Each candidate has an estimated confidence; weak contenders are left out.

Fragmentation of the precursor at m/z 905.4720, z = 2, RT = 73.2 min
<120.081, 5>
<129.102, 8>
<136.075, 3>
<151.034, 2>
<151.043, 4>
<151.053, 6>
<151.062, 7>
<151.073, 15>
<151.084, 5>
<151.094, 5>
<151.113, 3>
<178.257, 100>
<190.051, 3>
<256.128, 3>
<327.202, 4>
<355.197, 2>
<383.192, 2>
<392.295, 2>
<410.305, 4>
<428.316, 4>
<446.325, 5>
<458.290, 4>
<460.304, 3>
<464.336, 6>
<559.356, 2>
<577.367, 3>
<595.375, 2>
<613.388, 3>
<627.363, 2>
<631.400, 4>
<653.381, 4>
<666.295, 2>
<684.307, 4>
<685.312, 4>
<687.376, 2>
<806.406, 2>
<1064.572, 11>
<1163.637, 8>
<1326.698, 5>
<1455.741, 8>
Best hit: TPGVEYVYTIQVLRDG (0.90)
PTMs: none
Elemental formula: C82H128N20O26
Monoisotopic mass: 1808.9309 Da
Explained intensity: 17%
Bond coverage: 6 of 15
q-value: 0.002
From protein: Fibronectin (FN1, P02751)
Position in protein: 1144-1159
Taxon: Homo sapiens
Precursor neutral mass: 1808.929 Da
Matched peaks: 136.075 (imm(Y)); 256.128 (b3); 327.202 (a4); 355.197 (b4); 687.376 (y6); 1064.572 (y9); 1163.637 (y10); 1326.698 (y11); 1455.741 (y12)

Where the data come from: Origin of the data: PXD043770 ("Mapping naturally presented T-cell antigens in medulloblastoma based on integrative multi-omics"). The sample under study is from Homo sapiens. The experiment did not involve protease digestion of the sample. Measured on Orbitrap Fusion Lumos (HCD).